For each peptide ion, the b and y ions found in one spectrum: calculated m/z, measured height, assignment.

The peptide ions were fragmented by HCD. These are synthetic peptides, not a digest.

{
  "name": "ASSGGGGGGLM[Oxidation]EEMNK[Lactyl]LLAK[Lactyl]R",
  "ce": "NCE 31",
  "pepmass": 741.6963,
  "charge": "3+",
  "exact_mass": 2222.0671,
  "peakList": {"159.076": [11, "b2"], "175.119": [41, "y1"], "360.151": [5, "b5"], "375.235": [28, "y2"], "446.272": [81, "y3"], "474.194": [3, "b7"], "559.356": [100, "y4"], "588.237": [1, "b9"], "672.440": [85, "y5"], "701.321": [10, "b10"], "776.324": [20, "b16++"], "848.357": [6, "b11"], "872.556": [22, "y6"], "977.399": [4, "b12"], "986.599": [27, "y7"], "1106.442": [3, "b13"], "1117.640": [19, "y8"], "1237.482": [1, "b14"], "1246.682": [7, "y9"], "1351.525": [6, "b15"], "1375.725": [8, "y10"], "1522.760": [2, "y11"], "1551.641": [1, "b16"]}
}

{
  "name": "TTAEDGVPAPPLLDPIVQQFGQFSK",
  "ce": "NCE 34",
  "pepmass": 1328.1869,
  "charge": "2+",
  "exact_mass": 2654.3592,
  "peakList": {"147.113": [9, "y1"], "203.103": [4, "b2"], "234.145": [10, "y2"], "381.213": [16, "y3"], "403.182": [7, "b4"], "566.293": [10, "y5"], "575.231": [11, "b6"], "674.299": [8, "b7"], "713.362": [21, "y6"], "841.420": [14, "y7"], "907.496": [57, "y16++"], "969.479": [22, "y8"], "1068.547": [18, "y9"], "1278.684": [100, "y11"], "1393.711": [25, "y12"], "1813.985": [27, "y16"], "1814.953": [35, "b18"], "1982.075": [15, "y18"]}
}

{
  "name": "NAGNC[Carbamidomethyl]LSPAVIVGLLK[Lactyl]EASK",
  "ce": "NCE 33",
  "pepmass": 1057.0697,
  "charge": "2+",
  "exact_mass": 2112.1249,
  "peakList": {"147.113": [7, "y1"], "186.087": [30, "b2"], "234.145": [9, "y2"], "243.109": [12, "b3"], "305.182": [15, "y3"], "357.152": [28, "b4"], "434.225": [20, "y4"], "634.341": [27, "y5"], "747.425": [28, "y6"], "860.509": [9, "y7"], "917.530": [69, "y8"], "1016.599": [45, "y9"], "1129.683": [38, "y10"], "1228.751": [16, "y11"], "1299.788": [11, "y12"], "1396.841": [100, "y13"], "1483.873": [57, "y14"], "1596.957": [11, "y15"]}
}

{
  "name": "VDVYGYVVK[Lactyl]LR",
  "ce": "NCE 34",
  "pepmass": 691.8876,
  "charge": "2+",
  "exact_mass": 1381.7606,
  "peakList": {"175.119": [12, "y1"], "215.103": [32, "b2"], "288.203": [5, "y2"], "314.171": [20, "b3"], "477.234": [1, "b4"], "488.319": [13, "y3"], "534.256": [2, "b5"], "587.388": [28, "y4"], "686.456": [34, "y5"], "697.319": [2, "b6"], "796.388": [1, "b7"], "849.519": [26, "y6"], "906.541": [100, "y7"], "1069.604": [73, "y8"], "1168.672": [12, "y9"], "1283.699": [9, "y10"]}
}

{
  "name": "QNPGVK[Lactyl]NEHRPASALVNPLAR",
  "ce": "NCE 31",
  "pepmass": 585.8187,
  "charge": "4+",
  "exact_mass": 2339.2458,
  "peakList": {"175.119": [19, "y1"], "228.650": [37, "y4++"], "243.109": [21, "b2"], "246.156": [13, "y2"], "285.672": [9, "y5++"], "335.206": [1, "y6++"], "359.240": [18, "y3"], "422.254": [1, "y12+++"], "427.266": [1, "y8++"], "456.293": [100, "y4"], "496.251": [4, "b5"], "520.262": [1, "b14+++"], "548.969": [1, "y15+++"], "570.336": [69, "y5"], "615.674": [7, "y16+++"], "616.810": [2, "b10++"], "632.878": [5, "y12++"], "648.697": [7, "y17+++"], "667.704": [3, "y18+++"], "669.404": [23, "y6"], "700.055": [100, "y19+++"], "738.070": [1, "y20+++"], "744.371": [1, "b13++"], "765.929": [6, "y14++"], "779.890": [9, "b14++"], "782.488": [3, "y7"], "822.950": [15, "y15++"], "836.432": [13, "b15++"], "853.525": [1, "y8"], "885.966": [3, "b16++"], "923.008": [4, "y16++"], "940.557": [2, "y9"], "942.987": [1, "b17++"], "972.542": [4, "y17++"], "991.514": [1, "b18++"], "1001.053": [7, "y18++"], "1011.595": [1, "y10"], "1108.647": [6, "y11"], "1232.613": [1, "b10"]}
}

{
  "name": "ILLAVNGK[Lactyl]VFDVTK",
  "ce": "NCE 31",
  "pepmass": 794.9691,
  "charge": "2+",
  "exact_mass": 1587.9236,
  "peakList": {"147.113": [10, "y1"], "227.175": [100, "b2"], "248.160": [14, "y2"], "340.259": [29, "b3"], "347.229": [7, "y3"], "411.297": [13, "b4"], "462.256": [11, "y4"], "510.365": [2, "b5"], "540.290": [3, "y9++"], "589.824": [1, "y10++"], "609.324": [23, "y5"], "624.408": [1, "b6"], "625.343": [2, "y11++"], "681.429": [1, "b7"], "681.885": [4, "y12++"], "708.393": [15, "y6"], "881.545": [1, "b8"], "908.509": [8, "y7"], "965.530": [16, "y8"], "1079.573": [42, "y9"], "1178.642": [25, "y10"], "1249.679": [21, "y11"], "1362.763": [7, "y12"], "1475.847": [1, "y13"]}
}

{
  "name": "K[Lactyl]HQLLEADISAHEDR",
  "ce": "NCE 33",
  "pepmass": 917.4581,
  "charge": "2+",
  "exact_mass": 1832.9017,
  "peakList": {"175.119": [18, "y1"], "290.146": [6, "y2"], "338.182": [100, "b2"], "419.188": [3, "y3"], "466.241": [40, "b3"], "556.247": [6, "y4"], "579.325": [17, "b4"], "627.284": [5, "y5"], "692.409": [9, "b5"], "714.317": [12, "y6"], "817.400": [12, "y14++"], "821.452": [4, "b6"], "827.401": [26, "y7"], "942.428": [11, "y8"], "1007.516": [5, "b8"], "1013.465": [23, "y9"], "1142.507": [34, "y10"], "1255.591": [32, "y11"], "1368.675": [32, "y12"], "1496.734": [29, "y13"]}
}